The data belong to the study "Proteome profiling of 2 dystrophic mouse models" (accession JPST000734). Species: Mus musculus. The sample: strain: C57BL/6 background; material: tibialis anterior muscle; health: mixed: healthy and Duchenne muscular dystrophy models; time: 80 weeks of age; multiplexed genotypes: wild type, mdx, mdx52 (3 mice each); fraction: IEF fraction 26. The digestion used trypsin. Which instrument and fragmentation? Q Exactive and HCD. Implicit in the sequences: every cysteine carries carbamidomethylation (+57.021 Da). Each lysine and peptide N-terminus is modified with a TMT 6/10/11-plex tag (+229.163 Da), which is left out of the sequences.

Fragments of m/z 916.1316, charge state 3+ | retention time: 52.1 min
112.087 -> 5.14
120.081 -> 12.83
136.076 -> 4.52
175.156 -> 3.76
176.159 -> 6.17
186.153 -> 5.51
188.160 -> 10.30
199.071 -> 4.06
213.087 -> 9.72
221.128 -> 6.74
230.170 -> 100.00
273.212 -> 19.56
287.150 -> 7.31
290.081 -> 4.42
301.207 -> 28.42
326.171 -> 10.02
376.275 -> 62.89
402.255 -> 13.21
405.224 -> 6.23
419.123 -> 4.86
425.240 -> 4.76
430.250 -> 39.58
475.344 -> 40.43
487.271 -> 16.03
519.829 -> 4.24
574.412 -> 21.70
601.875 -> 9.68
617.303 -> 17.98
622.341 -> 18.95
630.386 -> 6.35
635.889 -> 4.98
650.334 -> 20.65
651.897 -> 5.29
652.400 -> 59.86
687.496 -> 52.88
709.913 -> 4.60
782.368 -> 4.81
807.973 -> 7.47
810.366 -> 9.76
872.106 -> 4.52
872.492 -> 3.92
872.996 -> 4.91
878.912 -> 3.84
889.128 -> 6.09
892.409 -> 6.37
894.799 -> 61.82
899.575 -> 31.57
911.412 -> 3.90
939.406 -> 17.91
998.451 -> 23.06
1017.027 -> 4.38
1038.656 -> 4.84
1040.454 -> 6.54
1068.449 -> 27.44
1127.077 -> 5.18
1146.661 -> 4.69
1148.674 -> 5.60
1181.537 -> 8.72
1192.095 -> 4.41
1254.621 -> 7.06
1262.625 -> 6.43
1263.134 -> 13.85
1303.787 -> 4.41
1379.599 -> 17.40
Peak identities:
y1 +K 376.275
y2 +V 475.344
y3 +V 574.412
y4 +I 687.496
y6 +PD 899.575
y8²⁺ +FR 601.875
y9 +T 1303.787
y9²⁺ 652.400
y10²⁺ +D 709.913
b1 +A 301.207
b2 +E 430.250
b3 +G 487.271
b4 +Y 650.334
b5 +C 810.366
b6 +E 939.406
b7 +E 1068.449
b8 +L 1181.537
y7-NH3 1038.656
y7-NH3²⁺ 519.829
b10-CH4SO 1379.599
a1 273.212
a2 402.255
a4 622.341
a5 782.368
a6 911.412
a7 1040.454
precursor-CH4SO³⁺ 894.799
int PD 213.087
int CE 290.081
int PDI 326.171
int TFR 405.224
int CEE 419.123
int PDIV 425.240
Imm-R-NH3 112.087
Imm-F 120.081
Imm-Y 136.076
tag ion 230.170
Proposed sequence: AEGYCEELM(+15.99)DTFRPDIVVK, very strong
Theoretical neutral mass: 2745.3759 Da
Precursor error: -1.1 ppm
Intensity explained: 80%
Taxon: Mus musculus
Measured neutral mass: 2745.373 Da